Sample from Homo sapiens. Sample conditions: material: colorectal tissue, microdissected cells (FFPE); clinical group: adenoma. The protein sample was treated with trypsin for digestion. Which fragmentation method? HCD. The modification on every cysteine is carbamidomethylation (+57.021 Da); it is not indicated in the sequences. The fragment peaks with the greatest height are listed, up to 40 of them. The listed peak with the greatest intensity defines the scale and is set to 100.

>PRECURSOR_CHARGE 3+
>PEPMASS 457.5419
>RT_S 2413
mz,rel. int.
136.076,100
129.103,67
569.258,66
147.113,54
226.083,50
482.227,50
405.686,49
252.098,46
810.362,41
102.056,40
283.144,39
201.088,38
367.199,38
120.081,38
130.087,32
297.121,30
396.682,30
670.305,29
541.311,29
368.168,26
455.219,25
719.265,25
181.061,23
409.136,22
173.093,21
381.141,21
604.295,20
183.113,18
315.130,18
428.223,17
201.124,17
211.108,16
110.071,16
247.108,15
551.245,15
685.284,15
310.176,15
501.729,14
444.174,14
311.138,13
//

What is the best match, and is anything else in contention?
ENAEVGTTSN(deam)GYK
How sure: near certain

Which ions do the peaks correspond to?
147.113 y1 | 310.176 y2 | 367.199 y3 | 482.227 y4 | 569.258 y5 | 670.305 y6 | 315.130 b3 | 444.174 b4 | 129.103 y1-H2O | 130.087 y1-NH3 | 551.245 y5-H2O | 810.362 y8-H2O | 405.686 y8-H2O 2+ | 455.219 y9-H2O 2+ | 226.083 b2-H2O | 297.121 b3-H2O | 102.056 a1 | 173.093 int AE-CO | 201.088 int AE | 136.076 immonium Y

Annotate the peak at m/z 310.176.
m/z 310.176 is identified as y2, representing the last 2 residues (YK), charge 1+.